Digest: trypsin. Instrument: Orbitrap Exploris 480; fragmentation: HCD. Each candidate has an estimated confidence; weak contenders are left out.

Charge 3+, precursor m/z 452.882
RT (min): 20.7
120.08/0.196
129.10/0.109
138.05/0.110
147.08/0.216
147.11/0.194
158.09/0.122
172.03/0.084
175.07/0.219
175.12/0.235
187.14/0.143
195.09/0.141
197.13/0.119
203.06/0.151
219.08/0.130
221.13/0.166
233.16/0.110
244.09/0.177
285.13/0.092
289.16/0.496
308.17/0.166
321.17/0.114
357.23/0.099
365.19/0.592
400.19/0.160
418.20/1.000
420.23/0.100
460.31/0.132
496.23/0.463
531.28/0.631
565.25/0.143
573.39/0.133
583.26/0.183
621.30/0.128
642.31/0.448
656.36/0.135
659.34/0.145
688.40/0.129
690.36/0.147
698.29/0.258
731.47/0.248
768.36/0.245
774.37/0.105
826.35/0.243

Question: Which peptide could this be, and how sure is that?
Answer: HGLGMSDQIENR (0.99)

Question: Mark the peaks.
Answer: 158.09 is y1-17; 175.07 is internal SD-28; 175.12 is y1; 195.09 is b2; 203.06 is internal SD; 219.08 is internal MS; 244.09 is internal DQ; 289.16 is y2; 308.17 is b3; 321.17 is y5-18(2+); 365.19 is b4; 400.19 is y3-18; 418.20 is y3; 496.23 is b5; 531.28 is y4; 565.25 is b6-18; 583.26 is b6; 642.31 is y5-17; 659.34 is y5; 698.29 is b7; 774.37 is y6; 826.35 is b8

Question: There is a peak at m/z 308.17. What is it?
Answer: That's b3 at m/z 308.17, in other words the first 3 residues (HGL), charge 1+.